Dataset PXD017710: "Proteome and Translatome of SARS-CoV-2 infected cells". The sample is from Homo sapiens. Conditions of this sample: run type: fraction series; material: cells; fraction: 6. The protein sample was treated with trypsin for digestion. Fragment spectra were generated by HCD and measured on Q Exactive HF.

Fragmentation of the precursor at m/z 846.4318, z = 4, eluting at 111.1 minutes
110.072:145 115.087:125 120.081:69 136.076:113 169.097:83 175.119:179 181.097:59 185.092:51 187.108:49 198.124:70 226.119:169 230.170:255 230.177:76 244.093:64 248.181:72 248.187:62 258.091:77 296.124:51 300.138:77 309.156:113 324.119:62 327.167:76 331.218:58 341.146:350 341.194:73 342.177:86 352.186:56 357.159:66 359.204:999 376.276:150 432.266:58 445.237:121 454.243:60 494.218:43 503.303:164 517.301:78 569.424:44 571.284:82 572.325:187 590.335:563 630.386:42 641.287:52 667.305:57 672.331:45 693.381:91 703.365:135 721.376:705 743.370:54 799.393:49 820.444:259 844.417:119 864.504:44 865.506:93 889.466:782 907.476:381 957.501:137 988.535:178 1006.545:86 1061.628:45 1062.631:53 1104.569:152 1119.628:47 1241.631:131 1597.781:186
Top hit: [TMT6plex]-TTASMVSVLPQDPTQPC[Carbamidomethyl]VHFLTATPDPSR [very strong]
PTMs: a TMT 6/10/11-plex tag on the N-terminus and carbamidomethylation on C17
Chemical formula: C144[13C]4H237N38[15N]O47S2
Error: +2.4 ppm
Cleavages seen: 19 of 28
Protein's organism: Homo sapiens
Residues the ladder does not order: P10-Q15, P16-V18, P25-D26, P27-S28
Identified fragments: 110.072 (Imm-H); 120.081 (Imm-F); 169.097 (internal VS-H2O); 175.119 (y1); 185.092 (internal PS); 187.108 (internal VS); 198.124 (internal PQ-CO); 226.119 (internal PQ); 230.170 (intact tag); 244.093 (internal QD); 258.091 (internal PC[Carbamidomethyl]); 309.156 (internal PTQ-H2O); 327.167 (internal PTQ); 331.218 (b1); 341.146 (internal PQD); 341.194 (y3-H2O); 342.177 (y3-NH3); 357.159 (internal PC[Carbamidomethyl]V); 359.204 (y3); 432.266 (b2); 494.218 (internal PC[Carbamidomethyl]VH); 503.303 (b3); 571.284 (y5); 572.325 (b4-H2O); 590.335 (b4); 641.287 (internal PC[Carbamidomethyl]VHF); 667.305 (internal PQDPTQ); 672.331 (y6); 693.381 (a5); 703.365 (b5-H2O); 721.376 (b5); 743.370 (y7); 799.393 (y14(2+)); 820.444 (b6); 844.417 (y8); 889.466 (b7-H2O); 907.476 (b7); 957.501 (y9); 988.535 (b8-H2O); 1006.545 (b8); 1104.569 (y10); 1119.628 (b9); 1241.631 (y11); 1597.781 (y14)